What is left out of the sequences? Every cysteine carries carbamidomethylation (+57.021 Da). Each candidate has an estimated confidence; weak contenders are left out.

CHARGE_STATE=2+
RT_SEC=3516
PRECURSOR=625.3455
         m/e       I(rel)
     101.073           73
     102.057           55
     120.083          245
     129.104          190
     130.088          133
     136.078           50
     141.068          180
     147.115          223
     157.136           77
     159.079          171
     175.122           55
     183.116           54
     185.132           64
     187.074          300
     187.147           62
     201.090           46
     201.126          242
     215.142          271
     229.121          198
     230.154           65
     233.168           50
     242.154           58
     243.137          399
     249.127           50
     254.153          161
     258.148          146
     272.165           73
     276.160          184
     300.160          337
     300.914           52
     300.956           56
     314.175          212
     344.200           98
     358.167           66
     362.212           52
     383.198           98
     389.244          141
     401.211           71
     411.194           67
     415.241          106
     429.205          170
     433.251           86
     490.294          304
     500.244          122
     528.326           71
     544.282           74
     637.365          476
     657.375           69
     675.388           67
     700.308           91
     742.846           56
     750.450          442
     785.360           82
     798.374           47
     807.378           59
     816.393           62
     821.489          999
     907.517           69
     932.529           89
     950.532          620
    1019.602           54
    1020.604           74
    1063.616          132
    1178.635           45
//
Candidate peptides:
1. ADLEALFTIEK [secure]
Chemical formula: C57H92N12O19; Error: +13.0 ppm; Explained intensity: 79%; Bond coverage: 9 of 10; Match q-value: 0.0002; Observed mass: 1248.676 Da; Order not fixed by the main ion series: A1-D2
What each peak is: y7 821.489; y8 950.532; y5 637.365; y6 750.450; int. LE 243.137; b3 300.160; y4 490.294; b2 187.074; int. TI 215.142; F immonium 120.083; int. DL-CO 201.126; y1 147.115; int. LEA 314.175; int. DL 229.121; y1-H2O 129.104; y2 276.160; a2 159.079; b4 429.205; y2-H2O 258.148; y3 389.244; y1-NH3 130.088; y9 1063.616; b5 500.244; int. LFT-H2O 344.200; y8-H2O 932.529; int. ALFT 433.251; int. AL-CO 157.136; a3 272.165; a4 401.211; b4-H2O 411.194; int. DLE 358.167; int. AL 185.132; int. TI-CO 187.147; E immonium 102.057; int. LFT 362.212; int. FT 249.127; int. EA 201.090

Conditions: Recorded for this sample: material: bacterial cells; medium: meat simulation medium; time: exponential growth phase. Peptides were generated by digestion with trypsin. MS/MS on Q Exactive HF-X, fragmentation by HCD.